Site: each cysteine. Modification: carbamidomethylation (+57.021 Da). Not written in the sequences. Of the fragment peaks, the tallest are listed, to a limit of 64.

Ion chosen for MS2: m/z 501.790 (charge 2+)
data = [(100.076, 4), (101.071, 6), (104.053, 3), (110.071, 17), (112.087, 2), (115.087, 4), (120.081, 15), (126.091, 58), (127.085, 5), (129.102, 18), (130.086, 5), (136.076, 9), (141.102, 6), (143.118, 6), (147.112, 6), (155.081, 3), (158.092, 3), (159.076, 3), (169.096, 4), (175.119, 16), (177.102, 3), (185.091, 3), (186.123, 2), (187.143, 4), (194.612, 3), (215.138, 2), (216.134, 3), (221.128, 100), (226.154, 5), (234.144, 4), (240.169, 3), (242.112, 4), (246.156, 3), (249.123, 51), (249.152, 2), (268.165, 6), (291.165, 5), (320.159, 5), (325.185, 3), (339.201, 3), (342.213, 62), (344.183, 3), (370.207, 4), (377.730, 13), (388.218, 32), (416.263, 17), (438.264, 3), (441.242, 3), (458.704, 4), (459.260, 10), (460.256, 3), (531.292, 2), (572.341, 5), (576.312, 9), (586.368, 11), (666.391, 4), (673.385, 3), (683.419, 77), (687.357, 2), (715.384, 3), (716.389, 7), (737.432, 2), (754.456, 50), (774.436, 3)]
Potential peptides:
#1 TFAPK[+42.0106]GLAR: 99%
PTMs: acetylation on K5
Molecular formula: C46H75N13O12
Calculated mass: 1001.5658 Da
Bonds covered: 6 of 8
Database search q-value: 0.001
Residues whose order the peaks leave open: T1-F2, G6-L7
Annotated peaks: 221.13 -> a2 | 683.42 -> y6 | 342.21 -> y6++ | 126.09 -> K(ac)-NH3 immonium | 249.12 -> b2 | 754.46 -> y7 | 416.26 -> y4 | 175.12 -> y1 | 120.08 -> F immonium | 377.73 -> y7++ | 586.37 -> y5 | 143.12 -> K(ac) immonium | 268.17 -> internal PK[+42.0106] | 141.10 -> internal AP-CO | 320.16 -> b3 | 370.21 -> b7-H2O++ | 169.10 -> internal AP | 666.39 -> y6-NH3 | 158.09 -> y1-NH3 | 339.20 -> internal APK[+42.0106] | 325.19 -> internal PK[+42.0106]G | 246.16 -> y2 | 240.17 -> internal PK[+42.0106]-CO | 112.09 -> R-NH3 immonium | 737.43 -> y7-NH3

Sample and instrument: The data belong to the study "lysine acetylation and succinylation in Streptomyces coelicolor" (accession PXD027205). organism=Streptomyces coelicolor. Recorded for this sample: strain: M145; material: mycelium cells; medium: TSB with 50 mM glucose; time: log phase, 2 days. Proteolysis: trypsin. Mass spectrometer: Q Exactive HF-X. Fragmentation method: HCD.